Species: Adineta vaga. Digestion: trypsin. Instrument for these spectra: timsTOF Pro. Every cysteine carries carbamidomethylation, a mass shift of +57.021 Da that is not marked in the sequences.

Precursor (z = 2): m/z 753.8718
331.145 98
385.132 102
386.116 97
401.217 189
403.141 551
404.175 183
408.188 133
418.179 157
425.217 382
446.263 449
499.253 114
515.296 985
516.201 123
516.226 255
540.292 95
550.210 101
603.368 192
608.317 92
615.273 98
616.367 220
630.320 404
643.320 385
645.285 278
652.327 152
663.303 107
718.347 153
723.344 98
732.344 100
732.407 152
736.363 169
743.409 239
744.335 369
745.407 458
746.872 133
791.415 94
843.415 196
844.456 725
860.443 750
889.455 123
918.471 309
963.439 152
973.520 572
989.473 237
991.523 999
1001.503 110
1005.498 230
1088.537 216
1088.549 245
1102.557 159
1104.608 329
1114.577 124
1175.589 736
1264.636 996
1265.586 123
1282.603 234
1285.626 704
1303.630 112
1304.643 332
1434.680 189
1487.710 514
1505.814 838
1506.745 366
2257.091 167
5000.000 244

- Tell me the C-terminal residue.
  R = arginine.

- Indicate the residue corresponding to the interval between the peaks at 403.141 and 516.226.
  The residue matching the gap of 113.085 is leucine or isoleucine (L/I), residue mass 113.084.

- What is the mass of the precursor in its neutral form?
  1505.729 Da, found by subtracting 1.00728 from the m/z and multiplying the difference by 2.

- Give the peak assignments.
  b3-H2O at 385.132 | b3-NH3 at 386.116 | y4-NH3 at 401.217 | b3 at 403.141 | y5 at 515.296 | b4 at 516.226 | y6 at 630.320 | b5-H2O at 645.285 | y7 at 743.409 | y8 at 844.456 | y9-H2O at 973.520 | y9 at 991.523 | y10 at 1104.608 | y11 at 1264.636 | precursor at 1506.745

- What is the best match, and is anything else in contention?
  #1 NQCIFTIDPATAR | secure, 99%